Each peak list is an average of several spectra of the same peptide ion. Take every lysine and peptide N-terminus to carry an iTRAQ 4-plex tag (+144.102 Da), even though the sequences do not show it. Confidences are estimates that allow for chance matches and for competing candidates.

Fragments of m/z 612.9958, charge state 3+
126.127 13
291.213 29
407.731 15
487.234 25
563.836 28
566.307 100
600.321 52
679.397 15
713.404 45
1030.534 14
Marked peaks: 291.21 = y1, 566.31 = y4, 679.40 = y5, 487.23 = b3, 600.32 = b4, 713.40 = b5, 1030.53 = b8
Call: NNNIITTDQIGSMK - near certain, 99%
Modified residues: only the fixed ones
Chemical formula: C71[13C]6H133N21[15N]2O26S
Monoisotopic mass: 1835.9655 Da
Intensity explained: 83%
Bonds covered: 7 of 13

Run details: The sample was sourced from Plasmodium falciparum. Acquired with HCD fragmentation.